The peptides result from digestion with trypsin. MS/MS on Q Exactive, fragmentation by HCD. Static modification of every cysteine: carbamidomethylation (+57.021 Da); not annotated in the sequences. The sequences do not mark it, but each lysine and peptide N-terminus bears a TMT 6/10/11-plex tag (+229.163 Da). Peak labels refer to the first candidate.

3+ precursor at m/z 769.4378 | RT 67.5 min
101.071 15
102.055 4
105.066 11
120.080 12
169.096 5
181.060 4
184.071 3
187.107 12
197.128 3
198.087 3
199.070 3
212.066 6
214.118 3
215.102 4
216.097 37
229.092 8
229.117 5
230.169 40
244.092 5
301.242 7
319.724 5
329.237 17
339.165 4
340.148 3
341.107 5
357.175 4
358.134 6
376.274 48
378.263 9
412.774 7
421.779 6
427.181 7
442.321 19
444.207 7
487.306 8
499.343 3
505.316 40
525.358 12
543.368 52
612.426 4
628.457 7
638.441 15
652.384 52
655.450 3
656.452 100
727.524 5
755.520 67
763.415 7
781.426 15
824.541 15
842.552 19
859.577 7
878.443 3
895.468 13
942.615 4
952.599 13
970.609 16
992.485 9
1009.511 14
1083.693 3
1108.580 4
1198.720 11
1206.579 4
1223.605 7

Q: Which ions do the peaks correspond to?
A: b4 656.452; b5 755.520; b3 543.368; y3 652.384; y1 376.274; intact tag 230.169; y2 505.316; int SQ 216.097; b6 842.552; b2 442.321; b1 329.237; b7 970.609; b4-H2O 638.441; b6-H2O 824.541; imm. Q 101.071; y4 781.426; y6 1009.511; y5 895.468; b7-H2O 952.599; b3-H2O 525.358; int VS 187.107; imm. F 120.080; b9 1198.720; y6-NH3 992.485; int NN 229.092; y2-H2O 487.306; int SQID 444.207; y4-H2O 763.415; a1 301.242; y8 1223.605; a4 628.457; int NNE 358.134; int VS-H2O 169.096; int ID 229.117; int NE 244.092; a5 727.524; y8-NH3 1206.579; int QID 357.175; y7 1108.580; int DV 215.102; a7 942.615; imm. E 102.055; y5-NH3 878.443; int VN 214.118; int SQ-H2O 198.087; b8 1083.693

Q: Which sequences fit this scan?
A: {"VLTLVSQIDVNNEFEK": 0.99}

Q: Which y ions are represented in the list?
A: y1, y2, y3, y4, y5, y6, y7 and y8.

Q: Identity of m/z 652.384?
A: m/z 652.384 is due to y3, that is, the last 3 residues (FEK), charge 1+.

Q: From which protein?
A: Nuclear pore complex protein Nup205 (NUP205, Q92621), residues 186 to 201.

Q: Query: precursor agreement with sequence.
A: Since the calculated m/z is 769.4384, the error works out to -0.8 ppm.